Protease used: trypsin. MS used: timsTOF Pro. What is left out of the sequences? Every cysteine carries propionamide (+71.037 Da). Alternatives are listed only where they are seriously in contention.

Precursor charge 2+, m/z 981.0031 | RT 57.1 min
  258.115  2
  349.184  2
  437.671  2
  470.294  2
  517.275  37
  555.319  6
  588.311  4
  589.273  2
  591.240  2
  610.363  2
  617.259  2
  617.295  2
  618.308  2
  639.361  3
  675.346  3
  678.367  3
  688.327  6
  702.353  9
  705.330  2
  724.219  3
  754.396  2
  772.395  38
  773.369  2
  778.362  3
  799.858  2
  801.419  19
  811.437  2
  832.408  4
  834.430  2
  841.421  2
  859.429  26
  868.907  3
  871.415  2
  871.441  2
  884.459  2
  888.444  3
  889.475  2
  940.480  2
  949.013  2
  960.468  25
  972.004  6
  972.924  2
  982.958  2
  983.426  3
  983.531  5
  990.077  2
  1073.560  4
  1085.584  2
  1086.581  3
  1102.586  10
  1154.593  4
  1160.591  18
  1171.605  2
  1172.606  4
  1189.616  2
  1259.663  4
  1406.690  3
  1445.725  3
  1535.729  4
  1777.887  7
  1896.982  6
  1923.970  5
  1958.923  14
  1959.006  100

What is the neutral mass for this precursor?
It is 1959.992 Da, since (m/z − 1.00728) × 2 gives that value.

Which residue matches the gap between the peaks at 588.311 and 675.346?
Gap 87.035: serine (S), residue mass 87.032.

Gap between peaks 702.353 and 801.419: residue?
Gap of 99.066 observed, consistent with residue mass 99.068 for valine (V).

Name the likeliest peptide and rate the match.
LAIQEM(ox)VSLTSPSAPASSR
Conf.: firm, 99%

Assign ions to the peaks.
y3 at 349.18, y5 at 517.28, y6 at 588.31, y7 at 675.35, y8 at 772.40, y9 at 859.43, y10 at 960.47, y11 at 1073.56, y12 at 1160.59, y13 at 1259.66, y14 at 1406.69, y15 at 1535.73, y16 2+ at 832.41, b5 at 555.32, b6 at 702.35, b7 at 801.42, b8 at 888.44, b10 at 1102.59, b11 at 1189.62, y8-H2O at 754.40, y9-H2O at 841.42, b8-NH3 at 871.42, b9-H2O at 983.53, b11-H2O at 1171.61, prec-CH4SO 2+ at 949.01, prec-H2O 2+ at 972.00

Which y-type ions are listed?
y3, y5, y6, y7, y8, y9, y10, y11, y12, y13, y14, y15 and y16.

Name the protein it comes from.
Liprin-alpha-3 (PPFIA3, O75145), residues 896 to 914.